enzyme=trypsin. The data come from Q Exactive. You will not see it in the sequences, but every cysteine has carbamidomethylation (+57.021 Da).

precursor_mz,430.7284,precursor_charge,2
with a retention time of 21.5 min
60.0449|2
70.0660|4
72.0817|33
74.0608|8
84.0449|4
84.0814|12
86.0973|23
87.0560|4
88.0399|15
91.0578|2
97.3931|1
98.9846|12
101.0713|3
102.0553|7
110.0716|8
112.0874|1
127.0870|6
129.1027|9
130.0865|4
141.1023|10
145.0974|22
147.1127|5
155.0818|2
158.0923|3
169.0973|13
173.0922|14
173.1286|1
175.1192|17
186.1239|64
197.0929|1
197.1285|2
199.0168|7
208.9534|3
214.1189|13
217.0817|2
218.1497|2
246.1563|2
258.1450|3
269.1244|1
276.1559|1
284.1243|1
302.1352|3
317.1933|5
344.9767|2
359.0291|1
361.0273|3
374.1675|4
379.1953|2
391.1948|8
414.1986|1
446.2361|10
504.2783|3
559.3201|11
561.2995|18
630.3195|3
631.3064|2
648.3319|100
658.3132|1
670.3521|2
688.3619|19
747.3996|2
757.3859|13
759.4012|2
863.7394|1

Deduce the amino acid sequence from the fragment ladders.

The precursor ion at m/z 430.7284 carries charge 2+, so its neutral mass is 859.442 Da.

y-ion ladder, read starting at the C-terminus, from H2O plus a proton (19.018):
y1 175.1192: +156.1014 = R
y2 246.1563: +71.0371 = A
y3 317.1933: +71.0370 = A
y4 446.2361: +129.0428 = E
y5 559.3201: +113.0840 = L/I
y6 688.3619: +129.0418 = E
y7 759.4012: +71.0393 = A
The whole peptide (MH+) lies 101.05 above the last y ion, matching T

b ladder (N-terminus first), start = proton (1.007):
b2 173.0922: +172.0849 = possibly A + T
b3 302.1352: +129.0430 = E

Sequence matched: TAELEAAR (theoretical mass 859.440 Da). The mass differences alone cannot distinguish L from I.

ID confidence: confident
Fragment assignments: [(74.0608, "a(1)+"), (84.0449, "imm(E-H2O)"), (86.0973, "imm(L/I)"), (102.0553, "imm(E)"), (112.0874, "imm(R-NH3)"), (145.0974, "a(2)+"), (155.0818, "b(2)-H2O+"), (158.0923, "y(1)-NH3+"), (173.0922, "b(2)+"), (175.1192, "y(1)+"), (246.1563, "y(2)+"), (284.1243, "b(3)-H2O+"), (302.1352, "b(3)+"), (317.1933, "y(3)+"), (446.2361, "y(4)+"), (559.3201, "y(5)+"), (670.3521, "y(6)-H2O+"), (688.3619, "y(6)+"), (759.4012, "y(7)+")]
Probable second peptide in the scan: NVSGLSER, 2+, precursor 431.23. Ions: b(2)+ 214.1189, y(3)+ 391.1948, y(4)+ 504.2783, y(5)+ 561.2995, y(6)+ 648.3319, y(7)+ 747.3996